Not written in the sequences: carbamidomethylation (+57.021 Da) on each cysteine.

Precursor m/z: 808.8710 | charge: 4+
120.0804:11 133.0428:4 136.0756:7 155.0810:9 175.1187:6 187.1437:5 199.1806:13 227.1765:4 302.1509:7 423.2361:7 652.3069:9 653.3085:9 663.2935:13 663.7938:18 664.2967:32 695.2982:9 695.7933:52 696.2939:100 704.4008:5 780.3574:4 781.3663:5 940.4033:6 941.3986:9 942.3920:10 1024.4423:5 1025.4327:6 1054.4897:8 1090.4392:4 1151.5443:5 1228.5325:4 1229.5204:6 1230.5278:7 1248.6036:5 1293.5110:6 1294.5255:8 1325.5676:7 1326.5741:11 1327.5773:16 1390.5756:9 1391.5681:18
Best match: TLTHEHLTMTFDSFYCPPPPCHEVTSK
Match probability: 60%
Precursor neutral mass: 3231.455 Da
What each peak is: 120.0804 is immonium F, 133.0428 is immonium C(cam), 136.0756 is immonium Y, 187.1437 is a(2), 696.2939 is y(12)-NH3^2, 940.4033 is y(8)-NH3, 1025.4327 is y(17)-H2O^2, 1054.4897 is y(9), 1151.5443 is y(10), 1248.6036 is y(11), 1326.5741 is b(22)-H2O^2

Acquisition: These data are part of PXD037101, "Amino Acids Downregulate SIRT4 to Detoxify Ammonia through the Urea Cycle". The analysed material came from Mus musculus. Recorded for this sample: material: liver; extract: carbamyl-lysine peptide immunoenrichment. The enzyme used for digestion was trypsin. The spectra come from Orbitrap Fusion Lumos, and fragmentation was by HCD.